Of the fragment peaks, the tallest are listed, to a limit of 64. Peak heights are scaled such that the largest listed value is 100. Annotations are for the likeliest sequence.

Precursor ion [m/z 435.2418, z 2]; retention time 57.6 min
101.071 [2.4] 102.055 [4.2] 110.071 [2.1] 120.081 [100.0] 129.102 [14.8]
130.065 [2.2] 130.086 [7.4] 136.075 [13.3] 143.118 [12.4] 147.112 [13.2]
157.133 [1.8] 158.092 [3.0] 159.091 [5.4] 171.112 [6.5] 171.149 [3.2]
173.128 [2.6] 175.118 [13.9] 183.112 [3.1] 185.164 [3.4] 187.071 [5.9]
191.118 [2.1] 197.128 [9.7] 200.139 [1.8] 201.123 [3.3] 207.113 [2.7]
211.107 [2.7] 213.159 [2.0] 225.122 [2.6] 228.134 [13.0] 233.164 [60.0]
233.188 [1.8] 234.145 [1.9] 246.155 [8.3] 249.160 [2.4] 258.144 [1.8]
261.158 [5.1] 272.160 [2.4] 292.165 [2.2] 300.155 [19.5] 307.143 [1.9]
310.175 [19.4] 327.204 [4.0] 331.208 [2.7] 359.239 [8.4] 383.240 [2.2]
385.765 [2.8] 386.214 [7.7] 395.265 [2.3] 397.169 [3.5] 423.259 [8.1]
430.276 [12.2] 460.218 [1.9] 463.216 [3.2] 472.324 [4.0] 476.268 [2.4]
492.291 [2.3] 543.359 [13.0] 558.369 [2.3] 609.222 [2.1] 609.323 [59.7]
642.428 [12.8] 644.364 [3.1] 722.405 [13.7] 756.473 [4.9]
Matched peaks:
147.112: y1
310.175: y2
423.259: y3
609.323: y5
722.405: y6
261.158: b2
129.102: y1-H2O
130.086: y1-NH3
292.165: y2-H2O
233.164: a2
143.118: int(IG-CO)
171.112: int(IG)
187.071: int(GE)
300.155: int(IGE)
463.216: int(GELY)
102.055: imm E
120.081: imm F
136.075: imm Y
Shortlist:
- FIGELYK [secure, 98%]
Monoisotopic mass: 868.4695 Da
Precursor error: -0.5 ppm
Share of listed intensity explained: 65%
Bonds covered: 5 of 6
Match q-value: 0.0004
Precursor neutral mass: 868.469 Da
Probable co-eluting peptide: INVIVVGR (2+), giving y1 175.118, b2 228.134, b3 327.204, y3 331.208, y4 430.276, y5 543.359, y6 642.428, y7 756.473

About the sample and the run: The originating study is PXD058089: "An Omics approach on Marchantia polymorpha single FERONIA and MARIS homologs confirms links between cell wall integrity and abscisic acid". This one is from Marchantia polymorpha. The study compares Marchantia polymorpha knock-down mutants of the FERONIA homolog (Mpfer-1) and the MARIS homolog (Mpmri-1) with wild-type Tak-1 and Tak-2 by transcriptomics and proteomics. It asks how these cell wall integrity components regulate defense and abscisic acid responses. Experimental condition: run type: fraction series; material: thallus with rhizoids; pooled conditions: Tak-1, Tak-2, Mpfer-1, Mpmri-1; extract: strong cation exchange fractionation; fraction: SCX fraction 7. The digest was prepared with trypsin. Fragmentation by HCD; spectra measured on Q Exactive Plus.